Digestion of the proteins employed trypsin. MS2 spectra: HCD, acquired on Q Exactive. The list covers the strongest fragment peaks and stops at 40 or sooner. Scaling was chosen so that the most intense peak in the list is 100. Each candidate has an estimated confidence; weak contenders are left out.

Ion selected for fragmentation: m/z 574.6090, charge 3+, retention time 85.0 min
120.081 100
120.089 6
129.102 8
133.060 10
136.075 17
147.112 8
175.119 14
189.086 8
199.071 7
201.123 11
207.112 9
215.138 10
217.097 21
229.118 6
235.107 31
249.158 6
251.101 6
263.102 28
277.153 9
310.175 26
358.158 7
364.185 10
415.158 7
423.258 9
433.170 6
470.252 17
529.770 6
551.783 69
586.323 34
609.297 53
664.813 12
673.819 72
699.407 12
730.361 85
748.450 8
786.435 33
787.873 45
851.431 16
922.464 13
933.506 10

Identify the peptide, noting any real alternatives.
FDLEDYATTYRATR
Assignment confidence: 99%
Also possible: none

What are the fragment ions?
Imm-F 120.081 | Imm-Y 136.075 | y1 175.119 | internal DL-CO 201.123 | internal DL 229.118 | a2 235.107 | b2 263.102 | internal DLE 358.158 | y8++ 470.252 | y9++ 551.783 | y10++ 609.297 | y11-H2O++ 664.813 | y11++ 673.819 | y12++ 730.361 | y13++ 787.873 | y7-NH3 851.431 | y8-NH3 922.464

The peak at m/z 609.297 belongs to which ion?
The ion at m/z 609.297 is y10++, corresponding to the last 10 residues (DYATTYRATR), charge 2+.